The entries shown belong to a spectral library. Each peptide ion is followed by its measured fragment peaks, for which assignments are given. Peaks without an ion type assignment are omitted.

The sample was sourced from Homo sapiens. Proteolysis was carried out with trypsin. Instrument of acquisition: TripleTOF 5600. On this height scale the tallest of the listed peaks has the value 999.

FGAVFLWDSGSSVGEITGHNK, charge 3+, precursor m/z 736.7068
m_z = 110.0688, h = 247, annotation = imm(H)
m_z = 120.0792, h = 529, annotation = imm(F)
m_z = 205.0974, h = 559, annotation = b2
m_z = 261.1553, h = 222, annotation = y2
m_z = 276.1343, h = 999, annotation = b3
m_z = 375.2097, h = 332, annotation = b4
m_z = 669.3779, h = 247, annotation = y6
m_z = 694.3377, h = 307, annotation = y14^2
m_z = 787.3747, h = 788, annotation = y15^2
m_z = 843.9224, h = 638, annotation = y16^2
m_z = 855.4176, h = 801, annotation = y8
m_z = 917.4567, h = 304, annotation = y17^2
m_z = 1041.5388, h = 274, annotation = y10
m_z = 1185.6068, h = 362, annotation = y12
m_z = 1387.6799, h = 289, annotation = y14
Confidence: 0.99